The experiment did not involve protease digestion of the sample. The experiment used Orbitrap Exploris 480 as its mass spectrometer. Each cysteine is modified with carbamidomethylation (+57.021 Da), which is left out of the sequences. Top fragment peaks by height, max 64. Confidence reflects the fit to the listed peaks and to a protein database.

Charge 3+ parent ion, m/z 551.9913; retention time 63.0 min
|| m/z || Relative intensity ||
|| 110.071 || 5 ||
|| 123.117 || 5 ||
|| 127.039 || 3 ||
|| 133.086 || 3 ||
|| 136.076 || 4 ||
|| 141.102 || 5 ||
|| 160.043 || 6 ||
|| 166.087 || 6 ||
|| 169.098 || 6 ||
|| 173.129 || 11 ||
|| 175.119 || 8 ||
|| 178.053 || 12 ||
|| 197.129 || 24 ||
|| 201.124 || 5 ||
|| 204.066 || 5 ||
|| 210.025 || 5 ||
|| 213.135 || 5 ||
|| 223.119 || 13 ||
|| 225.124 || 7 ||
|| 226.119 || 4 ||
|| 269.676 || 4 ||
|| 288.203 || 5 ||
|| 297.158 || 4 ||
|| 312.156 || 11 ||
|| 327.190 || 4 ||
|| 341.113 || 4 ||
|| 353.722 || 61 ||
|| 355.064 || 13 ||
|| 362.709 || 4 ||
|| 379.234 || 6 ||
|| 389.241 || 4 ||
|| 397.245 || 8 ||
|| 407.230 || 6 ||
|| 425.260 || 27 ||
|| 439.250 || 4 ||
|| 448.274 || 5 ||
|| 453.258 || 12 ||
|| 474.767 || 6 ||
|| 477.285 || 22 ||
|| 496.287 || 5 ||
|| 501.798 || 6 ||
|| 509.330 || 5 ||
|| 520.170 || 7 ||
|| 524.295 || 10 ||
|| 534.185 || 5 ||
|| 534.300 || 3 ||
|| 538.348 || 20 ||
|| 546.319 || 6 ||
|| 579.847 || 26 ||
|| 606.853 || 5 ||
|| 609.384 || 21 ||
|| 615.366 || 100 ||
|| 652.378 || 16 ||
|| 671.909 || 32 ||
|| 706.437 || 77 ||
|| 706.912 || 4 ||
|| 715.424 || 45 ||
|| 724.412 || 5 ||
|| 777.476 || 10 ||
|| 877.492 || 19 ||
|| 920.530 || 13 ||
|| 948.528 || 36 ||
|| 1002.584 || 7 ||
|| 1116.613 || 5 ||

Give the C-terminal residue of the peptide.
That is arginine (R).

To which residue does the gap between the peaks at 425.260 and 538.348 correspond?
Peak-to-peak difference 113.088; matches leucine or isoleucine (L/I), residue mass 113.084.

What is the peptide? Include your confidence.
(pyro)-QLSLARPQAPALHLR
Conf.: 0.99
Alternatives: none in contention

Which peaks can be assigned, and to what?
  615.366 y11++
  706.437 y6
  353.722 y6++
  715.424 y13++
  948.528 b9
  671.909 y12++
  425.260 y3
  579.847 y10++
  197.129 a2
  477.285 y13+++
  609.384 y5
  538.348 y4
  877.492 b8
  652.378 b6
  920.530 a9
  453.258 internal-ARPQ
  173.129 internal-LS-CO
  312.156 b3
  777.476 y7
  175.119 y1
  225.124 b2
  1002.584 y9
  169.098 internal-AP
  407.230 b4-H2O
  501.798 y9++
  546.319 prec-NH3+++
  474.767 b9++
  110.071 Imm-H
  448.274 y12+++
  201.124 internal-LS
  1116.613 b11
  141.102 internal-AP-CO
  288.203 y2
  213.135 y3++
  269.676 y4++
  226.119 internal-PQ
  706.912 y13-NH3++
  297.158 internal-PQA
  389.241 y7++
  439.250 b8++